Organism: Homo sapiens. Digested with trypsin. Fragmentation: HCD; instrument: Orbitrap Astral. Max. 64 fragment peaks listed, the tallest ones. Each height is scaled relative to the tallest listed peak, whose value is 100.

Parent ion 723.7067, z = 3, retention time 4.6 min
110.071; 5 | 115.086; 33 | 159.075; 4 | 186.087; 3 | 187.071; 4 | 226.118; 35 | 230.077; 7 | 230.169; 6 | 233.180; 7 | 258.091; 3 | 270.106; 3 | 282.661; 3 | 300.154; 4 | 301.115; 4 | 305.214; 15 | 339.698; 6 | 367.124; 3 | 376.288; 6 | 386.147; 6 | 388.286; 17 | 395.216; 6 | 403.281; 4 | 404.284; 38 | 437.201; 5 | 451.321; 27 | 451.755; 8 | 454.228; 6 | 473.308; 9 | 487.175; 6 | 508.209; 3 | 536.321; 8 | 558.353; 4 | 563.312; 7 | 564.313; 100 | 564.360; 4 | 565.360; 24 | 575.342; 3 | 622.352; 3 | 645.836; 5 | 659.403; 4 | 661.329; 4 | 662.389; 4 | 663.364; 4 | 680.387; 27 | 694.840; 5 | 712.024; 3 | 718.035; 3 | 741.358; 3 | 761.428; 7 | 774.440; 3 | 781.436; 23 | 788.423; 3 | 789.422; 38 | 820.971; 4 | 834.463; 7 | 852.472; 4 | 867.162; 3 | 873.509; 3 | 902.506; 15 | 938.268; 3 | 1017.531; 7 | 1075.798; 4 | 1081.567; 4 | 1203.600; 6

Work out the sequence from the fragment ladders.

The uncharged mass of the precursor at m/z 723.7067 (3+) is 2168.098 Da.

The y-ion series, read from the C-terminus, with a start of 19.018 (water plus a proton):
y1 451.321: +432.303 = K(+304.21)
y2 565.360: +114.039 = N
y3 680.387: +115.027 = D
y4 781.436: +101.049 = T
y5 852.472: +71.036 = A
MH+ minus the last y ion: 1316.63 = an unassigned stretch

b series, read from the N-terminus, starting from a proton (1.007):
b1 404.284: +403.277 = V with the terminal +304.21
b2 564.313: +160.029 = C(+57.02)
b4 789.422: +225.109 = a gap consistent with P + Q
b5 902.506: +113.084 = L/I
b6 1017.531: +115.025 = D
b 1203.600: +186.069 = a gap consistent with W, or A + D, or E + G

Between the cleavages of b 1203.600 and y 852.472, by the precursor mass: 114.04 = N

Sequence with mass gaps: [+304.2071]-VC[+57.0215]<gap 225.109>LD<gap 186.069>NATDNK[+304.2071]. Leu and Ile weigh the same, so both are written L.

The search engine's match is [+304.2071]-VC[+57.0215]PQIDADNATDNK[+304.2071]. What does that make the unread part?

The gap of 225.109 is PQ, calculated 225.111.
The gap of 186.069 is AD, calculated 186.064.
Its calculated mass is 2168.103 Da, and the precursor gives 2168.098.

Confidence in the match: confident, 99%
Interpreted peaks:
m/z 564.313: b2
m/z 789.422: b4
m/z 404.284: b1
m/z 226.118: int(PQ)
m/z 680.387: y3
m/z 451.321: y1
m/z 565.360: y2
m/z 781.436: y4
m/z 902.506: b5
m/z 305.214: whole tag
m/z 536.321: a2
m/z 761.428: a4
m/z 1017.531: b6
m/z 834.463: y5-H2O
m/z 230.077: int(DN)
m/z 1203.600: b8
m/z 376.288: a1
m/z 454.228: int(PQID)
m/z 386.147: int(C[+57.0215]PQ)
m/z 301.115: int(ADN)
m/z 187.071: int(DA)
m/z 663.364: y3-NH3
m/z 852.472: y5
m/z 159.075: int(DA-CO)
m/z 300.154: int(IDA)
m/z 718.035: prec-NH3^3+
m/z 258.091: int(C[+57.0215]P)
m/z 186.087: int(NA)